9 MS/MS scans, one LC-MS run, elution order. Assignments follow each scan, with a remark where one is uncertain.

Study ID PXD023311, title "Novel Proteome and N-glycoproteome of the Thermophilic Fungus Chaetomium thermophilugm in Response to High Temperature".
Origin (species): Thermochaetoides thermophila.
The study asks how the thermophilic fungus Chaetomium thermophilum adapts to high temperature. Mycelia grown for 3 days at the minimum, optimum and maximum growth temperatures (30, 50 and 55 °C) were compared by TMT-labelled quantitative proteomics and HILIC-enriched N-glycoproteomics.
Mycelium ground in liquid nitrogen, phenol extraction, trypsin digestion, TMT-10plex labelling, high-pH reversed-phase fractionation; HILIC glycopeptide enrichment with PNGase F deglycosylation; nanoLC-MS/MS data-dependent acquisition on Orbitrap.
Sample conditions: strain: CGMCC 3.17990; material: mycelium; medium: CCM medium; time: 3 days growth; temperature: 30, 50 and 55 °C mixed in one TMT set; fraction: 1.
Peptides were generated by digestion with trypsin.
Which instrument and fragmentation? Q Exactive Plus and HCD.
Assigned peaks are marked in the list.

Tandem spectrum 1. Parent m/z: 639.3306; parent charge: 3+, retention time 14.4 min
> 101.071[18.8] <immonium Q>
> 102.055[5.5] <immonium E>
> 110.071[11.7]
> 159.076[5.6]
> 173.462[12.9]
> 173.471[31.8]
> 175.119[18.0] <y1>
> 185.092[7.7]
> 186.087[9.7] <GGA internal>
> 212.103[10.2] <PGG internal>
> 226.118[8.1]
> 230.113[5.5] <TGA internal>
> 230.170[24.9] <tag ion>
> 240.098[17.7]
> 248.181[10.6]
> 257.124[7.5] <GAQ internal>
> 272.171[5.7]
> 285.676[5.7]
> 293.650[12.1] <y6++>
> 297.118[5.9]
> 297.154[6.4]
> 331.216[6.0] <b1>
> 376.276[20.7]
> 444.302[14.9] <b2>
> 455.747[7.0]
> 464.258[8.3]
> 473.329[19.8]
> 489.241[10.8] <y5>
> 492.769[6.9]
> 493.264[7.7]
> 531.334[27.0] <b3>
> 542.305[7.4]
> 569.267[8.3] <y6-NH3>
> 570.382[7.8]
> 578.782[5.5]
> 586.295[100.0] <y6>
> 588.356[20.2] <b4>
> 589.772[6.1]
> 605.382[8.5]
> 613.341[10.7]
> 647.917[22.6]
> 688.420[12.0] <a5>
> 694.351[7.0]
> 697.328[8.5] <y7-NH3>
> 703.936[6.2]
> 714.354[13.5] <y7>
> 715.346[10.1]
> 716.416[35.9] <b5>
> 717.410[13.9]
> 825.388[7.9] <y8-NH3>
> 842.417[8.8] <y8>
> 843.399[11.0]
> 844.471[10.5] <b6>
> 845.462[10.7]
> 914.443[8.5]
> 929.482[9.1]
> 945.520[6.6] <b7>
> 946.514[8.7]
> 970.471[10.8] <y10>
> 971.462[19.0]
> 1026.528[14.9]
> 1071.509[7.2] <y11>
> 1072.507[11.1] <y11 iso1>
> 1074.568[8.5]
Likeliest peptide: [+229.1629]-TLSGQQTGAQQPGGAER via the M+1 peak
Probability correct: 45%
Lower-ranked matches: [+229.1629]-TLSGQQTGAQ[+0.9840]QPGGAER (25%); [+229.1629]-TLSGQQ[+0.9840]TGAQQPGGAER (5%)

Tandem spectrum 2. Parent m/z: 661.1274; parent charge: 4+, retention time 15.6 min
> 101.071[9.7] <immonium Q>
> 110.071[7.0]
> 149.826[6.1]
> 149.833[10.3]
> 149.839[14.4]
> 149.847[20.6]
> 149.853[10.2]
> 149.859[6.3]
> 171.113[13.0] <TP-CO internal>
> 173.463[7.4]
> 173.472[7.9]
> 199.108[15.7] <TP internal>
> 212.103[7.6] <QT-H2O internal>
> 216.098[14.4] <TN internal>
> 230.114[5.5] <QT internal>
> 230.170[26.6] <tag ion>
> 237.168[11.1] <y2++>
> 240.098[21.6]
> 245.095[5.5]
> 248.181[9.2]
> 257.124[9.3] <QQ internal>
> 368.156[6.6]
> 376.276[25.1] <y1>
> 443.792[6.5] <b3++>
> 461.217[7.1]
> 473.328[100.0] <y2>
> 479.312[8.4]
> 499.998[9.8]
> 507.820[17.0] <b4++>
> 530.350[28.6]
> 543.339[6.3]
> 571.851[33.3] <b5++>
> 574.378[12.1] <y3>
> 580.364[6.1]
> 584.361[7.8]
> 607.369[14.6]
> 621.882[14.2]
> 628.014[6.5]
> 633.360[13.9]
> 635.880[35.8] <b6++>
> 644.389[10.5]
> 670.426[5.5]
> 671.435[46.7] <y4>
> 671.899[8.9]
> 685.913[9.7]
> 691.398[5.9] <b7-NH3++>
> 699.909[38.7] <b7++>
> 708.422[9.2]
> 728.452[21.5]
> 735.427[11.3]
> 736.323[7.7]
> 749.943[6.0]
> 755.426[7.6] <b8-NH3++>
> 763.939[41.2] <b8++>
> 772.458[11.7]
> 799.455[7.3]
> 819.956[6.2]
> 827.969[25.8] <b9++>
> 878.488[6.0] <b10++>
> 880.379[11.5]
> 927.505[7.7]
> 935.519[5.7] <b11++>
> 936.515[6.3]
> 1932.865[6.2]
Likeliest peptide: [+229.1629]-K[+229.1629]LE[+57.0215]QQQQQQTNTPTPK[+229.1629]
Probability correct: 75%

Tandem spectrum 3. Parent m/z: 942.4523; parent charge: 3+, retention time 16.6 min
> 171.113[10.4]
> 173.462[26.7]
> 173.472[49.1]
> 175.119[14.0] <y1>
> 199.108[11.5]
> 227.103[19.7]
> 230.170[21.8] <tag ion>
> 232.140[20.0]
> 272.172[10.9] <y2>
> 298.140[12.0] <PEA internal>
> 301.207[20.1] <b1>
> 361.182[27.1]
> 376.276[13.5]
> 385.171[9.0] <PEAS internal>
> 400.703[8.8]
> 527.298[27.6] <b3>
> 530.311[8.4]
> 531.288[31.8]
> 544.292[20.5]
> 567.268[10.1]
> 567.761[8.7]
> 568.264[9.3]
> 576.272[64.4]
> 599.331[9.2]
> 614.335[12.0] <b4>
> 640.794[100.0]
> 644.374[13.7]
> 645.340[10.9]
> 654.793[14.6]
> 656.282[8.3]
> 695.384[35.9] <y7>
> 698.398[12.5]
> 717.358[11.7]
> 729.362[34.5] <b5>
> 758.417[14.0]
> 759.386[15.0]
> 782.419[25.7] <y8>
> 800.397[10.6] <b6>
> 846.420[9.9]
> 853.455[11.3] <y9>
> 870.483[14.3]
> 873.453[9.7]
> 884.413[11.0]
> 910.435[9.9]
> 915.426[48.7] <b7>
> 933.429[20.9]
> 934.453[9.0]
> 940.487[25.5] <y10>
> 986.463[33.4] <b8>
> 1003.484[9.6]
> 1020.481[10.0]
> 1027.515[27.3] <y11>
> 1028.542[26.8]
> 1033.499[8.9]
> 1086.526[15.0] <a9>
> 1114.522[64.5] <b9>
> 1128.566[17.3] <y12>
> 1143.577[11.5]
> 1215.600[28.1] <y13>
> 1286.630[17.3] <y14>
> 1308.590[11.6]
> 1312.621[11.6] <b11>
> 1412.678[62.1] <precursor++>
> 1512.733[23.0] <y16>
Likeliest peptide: [+229.1629]-APESDADAQPTPEASTSSASPAPSAPR via the M+1 peak
Probability correct: 99%
Elemental formula: C114[13C]4H187N32[15N]O47
Bond coverage: 19 of 26
Taxon: Chaetomium thermophilum

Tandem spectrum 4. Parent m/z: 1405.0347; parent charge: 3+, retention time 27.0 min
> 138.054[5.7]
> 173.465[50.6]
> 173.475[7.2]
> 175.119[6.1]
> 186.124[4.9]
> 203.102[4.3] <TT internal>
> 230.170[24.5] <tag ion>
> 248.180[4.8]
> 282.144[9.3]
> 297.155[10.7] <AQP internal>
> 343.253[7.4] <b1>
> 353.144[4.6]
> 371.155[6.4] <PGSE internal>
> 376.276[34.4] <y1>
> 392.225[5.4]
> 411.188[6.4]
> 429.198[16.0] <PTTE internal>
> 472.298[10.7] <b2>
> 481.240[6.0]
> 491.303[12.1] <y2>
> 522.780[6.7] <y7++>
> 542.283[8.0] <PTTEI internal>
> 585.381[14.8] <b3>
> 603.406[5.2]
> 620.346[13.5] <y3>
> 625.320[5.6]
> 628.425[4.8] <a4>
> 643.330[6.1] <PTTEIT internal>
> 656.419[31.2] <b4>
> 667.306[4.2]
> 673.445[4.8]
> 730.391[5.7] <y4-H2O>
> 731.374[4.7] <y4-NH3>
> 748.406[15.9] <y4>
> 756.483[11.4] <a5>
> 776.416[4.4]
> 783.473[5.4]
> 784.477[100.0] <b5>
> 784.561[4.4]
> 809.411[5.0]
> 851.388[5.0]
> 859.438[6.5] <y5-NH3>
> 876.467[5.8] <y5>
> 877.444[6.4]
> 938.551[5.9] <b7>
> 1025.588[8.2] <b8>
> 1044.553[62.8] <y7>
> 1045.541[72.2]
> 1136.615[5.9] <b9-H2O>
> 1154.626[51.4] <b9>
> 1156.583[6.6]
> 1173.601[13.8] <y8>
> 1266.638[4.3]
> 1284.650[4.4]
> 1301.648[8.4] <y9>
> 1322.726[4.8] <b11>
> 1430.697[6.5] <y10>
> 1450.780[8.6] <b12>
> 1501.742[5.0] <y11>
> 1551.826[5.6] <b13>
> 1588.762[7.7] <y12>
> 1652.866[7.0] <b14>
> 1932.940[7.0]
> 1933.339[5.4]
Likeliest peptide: [+229.1629]-LELAQPGSEPAQTTPTTEITTTQSAEQQ[+0.9840]PAQQEDK[+229.1629]
Probability correct: 80%
Lower-ranked matches: [+229.1629]-LELAQPGSEPAQTTPTTEITTTQSAEQQPAQ[+0.9840]QEDK[+229.1629] (15%)
The site of the modification is ambiguous.
Taxon: Chaetomium thermophilum

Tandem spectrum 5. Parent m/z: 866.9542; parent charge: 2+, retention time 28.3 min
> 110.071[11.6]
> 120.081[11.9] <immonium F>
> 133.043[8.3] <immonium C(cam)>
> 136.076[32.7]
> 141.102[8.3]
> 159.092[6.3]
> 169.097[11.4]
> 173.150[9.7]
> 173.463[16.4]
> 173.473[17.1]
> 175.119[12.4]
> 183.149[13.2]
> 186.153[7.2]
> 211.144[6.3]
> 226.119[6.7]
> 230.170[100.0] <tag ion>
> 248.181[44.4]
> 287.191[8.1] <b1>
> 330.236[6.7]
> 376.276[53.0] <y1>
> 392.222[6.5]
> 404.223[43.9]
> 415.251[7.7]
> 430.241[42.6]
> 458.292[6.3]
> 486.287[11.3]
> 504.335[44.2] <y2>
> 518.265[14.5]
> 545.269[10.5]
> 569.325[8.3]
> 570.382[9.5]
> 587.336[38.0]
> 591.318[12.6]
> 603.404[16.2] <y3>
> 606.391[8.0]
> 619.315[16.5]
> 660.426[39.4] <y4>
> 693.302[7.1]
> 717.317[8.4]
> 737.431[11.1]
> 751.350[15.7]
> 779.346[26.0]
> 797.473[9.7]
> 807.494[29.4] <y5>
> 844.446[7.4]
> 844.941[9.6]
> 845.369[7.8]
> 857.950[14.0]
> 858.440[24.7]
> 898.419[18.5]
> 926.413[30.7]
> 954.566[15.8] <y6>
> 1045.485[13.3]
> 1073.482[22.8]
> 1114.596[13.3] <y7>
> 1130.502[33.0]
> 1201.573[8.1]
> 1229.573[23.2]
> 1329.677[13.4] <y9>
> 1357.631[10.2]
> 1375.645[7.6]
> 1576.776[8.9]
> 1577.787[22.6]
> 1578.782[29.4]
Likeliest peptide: [+229.1629]-GN[+0.9840]NTC[+57.0215]FFGVQK[+229.1629] via the M+2 peak
Probability correct: 65%
Lower-ranked matches: [+229.1629]-GNN[+0.9840]TC[+57.0215]FFGVQK[+229.1629] via the M+2 peak (15%); [+229.1629]-GNNTC[+57.0215]FFGVQK[+229.1629] via the M+3 peak (5%)
Either deamidation, or the instrument picked a heavier isotope.
Taxon: Chaetomium thermophilum

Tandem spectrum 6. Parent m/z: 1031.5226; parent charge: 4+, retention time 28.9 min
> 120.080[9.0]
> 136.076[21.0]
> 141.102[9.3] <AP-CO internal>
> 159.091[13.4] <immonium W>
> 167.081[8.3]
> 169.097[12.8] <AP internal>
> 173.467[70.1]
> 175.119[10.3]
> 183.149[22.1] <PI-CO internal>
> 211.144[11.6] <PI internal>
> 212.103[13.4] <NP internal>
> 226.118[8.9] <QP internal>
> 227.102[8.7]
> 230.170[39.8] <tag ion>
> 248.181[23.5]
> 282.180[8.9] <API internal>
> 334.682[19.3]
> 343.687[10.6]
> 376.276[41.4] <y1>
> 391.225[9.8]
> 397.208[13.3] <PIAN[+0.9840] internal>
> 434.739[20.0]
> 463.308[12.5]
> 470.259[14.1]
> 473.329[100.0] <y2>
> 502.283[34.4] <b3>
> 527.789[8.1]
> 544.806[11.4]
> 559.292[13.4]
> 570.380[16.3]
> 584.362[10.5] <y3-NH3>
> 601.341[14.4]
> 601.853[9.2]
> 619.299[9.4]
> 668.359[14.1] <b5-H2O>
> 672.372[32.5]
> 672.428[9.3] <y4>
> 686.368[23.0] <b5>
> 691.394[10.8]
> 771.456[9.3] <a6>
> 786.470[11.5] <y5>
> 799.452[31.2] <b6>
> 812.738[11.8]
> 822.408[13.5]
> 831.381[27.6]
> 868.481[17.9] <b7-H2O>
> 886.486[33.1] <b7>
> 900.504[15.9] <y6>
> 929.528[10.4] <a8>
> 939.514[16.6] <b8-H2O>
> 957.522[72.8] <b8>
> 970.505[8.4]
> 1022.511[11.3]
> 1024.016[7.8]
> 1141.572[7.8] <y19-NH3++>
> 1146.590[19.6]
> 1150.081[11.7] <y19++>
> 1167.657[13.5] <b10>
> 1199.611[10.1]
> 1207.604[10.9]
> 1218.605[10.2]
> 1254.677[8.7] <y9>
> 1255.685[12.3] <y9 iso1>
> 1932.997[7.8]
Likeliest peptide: [+229.1629]-TGNPSISAPIAN[+0.9840]GAASANPSAPHPASNWPAWNNAQPK[+229.1629]
Probability correct: 55%
Lower-ranked matches: [+229.1629]-TGNPSISAPIANGAASAN[+0.9840]PSAPHPASNWPAWNNAQPK[+229.1629] (30%); [+229.1629]-TGNPSISAPIANGAASANPSAPHPASNWPAWNNAQPK[+229.1629] via the M+1 peak (5%)
Taxon: Chaetomium thermophilum

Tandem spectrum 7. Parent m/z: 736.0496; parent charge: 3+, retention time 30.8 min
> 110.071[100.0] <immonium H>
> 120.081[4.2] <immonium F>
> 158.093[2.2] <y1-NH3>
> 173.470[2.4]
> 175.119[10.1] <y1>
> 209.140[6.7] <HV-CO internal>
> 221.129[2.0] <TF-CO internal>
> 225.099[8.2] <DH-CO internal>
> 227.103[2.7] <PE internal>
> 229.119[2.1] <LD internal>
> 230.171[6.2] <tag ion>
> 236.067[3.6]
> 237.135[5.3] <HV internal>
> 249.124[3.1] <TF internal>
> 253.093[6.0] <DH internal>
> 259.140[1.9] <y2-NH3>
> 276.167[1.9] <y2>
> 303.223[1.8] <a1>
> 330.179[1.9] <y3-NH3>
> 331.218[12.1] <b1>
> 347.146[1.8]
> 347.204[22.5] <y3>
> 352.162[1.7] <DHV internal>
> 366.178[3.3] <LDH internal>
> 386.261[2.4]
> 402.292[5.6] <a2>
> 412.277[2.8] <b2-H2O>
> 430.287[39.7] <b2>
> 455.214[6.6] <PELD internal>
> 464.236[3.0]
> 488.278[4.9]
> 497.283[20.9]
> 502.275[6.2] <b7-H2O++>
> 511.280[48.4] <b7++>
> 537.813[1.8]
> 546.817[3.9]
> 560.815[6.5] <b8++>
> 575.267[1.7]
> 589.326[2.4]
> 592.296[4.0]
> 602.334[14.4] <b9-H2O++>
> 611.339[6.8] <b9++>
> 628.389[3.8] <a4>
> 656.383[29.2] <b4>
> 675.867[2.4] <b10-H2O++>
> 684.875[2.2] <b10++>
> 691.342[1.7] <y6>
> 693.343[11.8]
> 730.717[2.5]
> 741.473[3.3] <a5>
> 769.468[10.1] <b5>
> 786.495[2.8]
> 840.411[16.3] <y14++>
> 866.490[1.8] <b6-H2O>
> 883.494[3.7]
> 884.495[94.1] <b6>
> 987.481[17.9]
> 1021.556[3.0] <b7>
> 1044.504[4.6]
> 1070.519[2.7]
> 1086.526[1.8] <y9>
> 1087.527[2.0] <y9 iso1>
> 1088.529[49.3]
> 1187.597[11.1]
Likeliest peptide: [+229.1629]-TVPELDHVTFFTQN[+0.9840]ATR
Probability correct: 95%
Lower-ranked matches: [+229.1629]-TVPELDHVTFFTQ[+0.9840]NATR (5%)
The site of the modification is ambiguous.
Elemental formula: C96[13C]4H153N24[15N]O31
Bond coverage: 14 of 16
Taxon: Chaetomium thermophilum

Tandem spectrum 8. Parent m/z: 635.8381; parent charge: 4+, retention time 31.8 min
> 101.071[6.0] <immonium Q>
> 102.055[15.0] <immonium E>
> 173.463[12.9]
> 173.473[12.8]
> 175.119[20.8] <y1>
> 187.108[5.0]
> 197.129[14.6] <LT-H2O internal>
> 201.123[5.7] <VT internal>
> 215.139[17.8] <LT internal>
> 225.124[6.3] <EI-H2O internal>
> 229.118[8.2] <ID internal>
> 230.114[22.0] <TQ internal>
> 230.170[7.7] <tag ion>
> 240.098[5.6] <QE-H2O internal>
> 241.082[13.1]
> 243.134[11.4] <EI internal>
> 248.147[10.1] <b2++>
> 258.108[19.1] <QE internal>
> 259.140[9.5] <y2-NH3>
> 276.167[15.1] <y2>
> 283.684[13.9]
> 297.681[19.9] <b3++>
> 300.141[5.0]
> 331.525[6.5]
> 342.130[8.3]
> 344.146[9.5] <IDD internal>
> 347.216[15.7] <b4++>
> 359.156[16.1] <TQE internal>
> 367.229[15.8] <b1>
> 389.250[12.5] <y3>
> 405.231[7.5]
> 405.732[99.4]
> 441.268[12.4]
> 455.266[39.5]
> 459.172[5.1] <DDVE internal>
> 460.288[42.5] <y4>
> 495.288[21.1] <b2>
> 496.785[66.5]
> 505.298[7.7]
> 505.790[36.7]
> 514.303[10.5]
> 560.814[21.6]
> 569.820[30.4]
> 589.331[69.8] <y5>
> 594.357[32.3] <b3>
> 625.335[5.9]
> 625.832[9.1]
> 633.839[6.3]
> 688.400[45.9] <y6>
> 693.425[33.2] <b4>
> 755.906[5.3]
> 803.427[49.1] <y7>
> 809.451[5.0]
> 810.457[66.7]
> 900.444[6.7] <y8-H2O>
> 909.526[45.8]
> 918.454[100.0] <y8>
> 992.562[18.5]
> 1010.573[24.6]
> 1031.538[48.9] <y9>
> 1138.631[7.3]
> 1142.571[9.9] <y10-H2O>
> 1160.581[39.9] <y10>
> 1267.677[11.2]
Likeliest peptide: [+229.1629]-HQVVN[+0.9840]VTQEIEIDDVEALTR via the M+2 peak
Probability correct: 50%
Lower-ranked matches: [+229.1629]-HQVVNVTQEIEIDDVEALTR via the M+3 peak (25%); [+229.1629]-HQVVNVTQ[+0.9840]EIEIDDVEALTR via the M+2 peak (15%)
Either deamidation, or the instrument picked a heavier isotope.
Taxon: Chaetomium thermophilum

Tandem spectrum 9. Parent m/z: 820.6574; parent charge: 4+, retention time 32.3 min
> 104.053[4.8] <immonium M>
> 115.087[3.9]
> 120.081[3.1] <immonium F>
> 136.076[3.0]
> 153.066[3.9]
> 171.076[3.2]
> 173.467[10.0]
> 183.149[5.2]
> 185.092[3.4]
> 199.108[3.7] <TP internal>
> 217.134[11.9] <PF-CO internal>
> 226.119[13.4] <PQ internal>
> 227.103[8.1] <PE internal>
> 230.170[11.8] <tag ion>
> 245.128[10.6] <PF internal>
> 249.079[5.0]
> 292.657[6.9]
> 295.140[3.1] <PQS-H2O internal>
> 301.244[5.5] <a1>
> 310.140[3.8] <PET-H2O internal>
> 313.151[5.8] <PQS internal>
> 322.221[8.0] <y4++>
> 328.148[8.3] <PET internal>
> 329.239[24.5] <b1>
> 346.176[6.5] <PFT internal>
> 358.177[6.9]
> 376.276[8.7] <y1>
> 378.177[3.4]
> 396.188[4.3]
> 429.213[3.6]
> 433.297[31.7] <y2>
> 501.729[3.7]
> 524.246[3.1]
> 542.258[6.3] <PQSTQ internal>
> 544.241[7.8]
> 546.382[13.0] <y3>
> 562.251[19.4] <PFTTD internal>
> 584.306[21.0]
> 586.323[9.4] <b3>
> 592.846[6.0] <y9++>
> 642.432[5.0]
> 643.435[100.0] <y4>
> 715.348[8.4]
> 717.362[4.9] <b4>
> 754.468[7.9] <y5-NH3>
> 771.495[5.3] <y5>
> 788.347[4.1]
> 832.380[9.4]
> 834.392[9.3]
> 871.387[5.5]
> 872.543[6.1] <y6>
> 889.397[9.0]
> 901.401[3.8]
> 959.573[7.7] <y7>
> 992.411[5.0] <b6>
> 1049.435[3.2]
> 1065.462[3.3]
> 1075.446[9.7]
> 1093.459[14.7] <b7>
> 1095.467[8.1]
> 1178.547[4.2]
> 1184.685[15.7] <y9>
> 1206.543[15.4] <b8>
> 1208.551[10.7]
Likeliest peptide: [+229.1629]-VPC[+57.0215]MN[+0.9840]C[+57.0215]TLPFTTDPETPQSTQPLGK[+229.1629] via the M+1 peak
Probability correct: 90%
Elemental formula: C136[13C]8H230N32[15N]2O46S3
Bond coverage: 14 of 24
Taxon: Chaetomium thermophilum